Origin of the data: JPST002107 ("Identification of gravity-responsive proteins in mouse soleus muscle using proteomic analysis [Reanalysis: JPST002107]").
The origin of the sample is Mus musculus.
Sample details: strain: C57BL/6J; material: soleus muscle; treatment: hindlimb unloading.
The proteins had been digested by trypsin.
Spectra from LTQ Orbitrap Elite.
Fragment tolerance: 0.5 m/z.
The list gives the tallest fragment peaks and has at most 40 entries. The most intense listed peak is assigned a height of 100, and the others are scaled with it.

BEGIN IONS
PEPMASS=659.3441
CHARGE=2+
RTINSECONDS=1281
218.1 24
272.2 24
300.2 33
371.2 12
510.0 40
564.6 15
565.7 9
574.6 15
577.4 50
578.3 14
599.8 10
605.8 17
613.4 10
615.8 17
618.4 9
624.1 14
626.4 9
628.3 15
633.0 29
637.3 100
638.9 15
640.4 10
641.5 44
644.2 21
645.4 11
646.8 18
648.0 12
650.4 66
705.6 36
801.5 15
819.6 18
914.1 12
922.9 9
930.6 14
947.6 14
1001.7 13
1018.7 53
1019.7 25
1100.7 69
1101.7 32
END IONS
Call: [+57.0215]-IEAQNKPFDAK
Match confidence: 0.70
Other candidates: IE[+57.0215]AQNKPFDAK (0.10); something unlisted (0.20)
The doubt is over which residue is modified.
Observed mass: 1316.674 Da
Fragment ions, taking the likeliest candidate: 218.1 -> y(2) | 272.2 -> a(2) | 300.2 -> b(2) | 371.2 -> b(3) | 510.0 -> y(9)^2 | 574.6 -> y(10)^2 | 577.4 -> y(5) | 578.3 -> y(5)+i | 613.4 -> b(5) | 650.4 -> p-H2O^2 | 705.6 -> y(6) | 819.6 -> y(7) | 930.6 -> y(8)-NH3 | 947.6 -> y(8) | 1001.7 -> y(9)-NH3 | 1018.7 -> y(9) | 1019.7 -> y(9)+i | 1100.7 -> b(9) | 1101.7 -> b(9)+i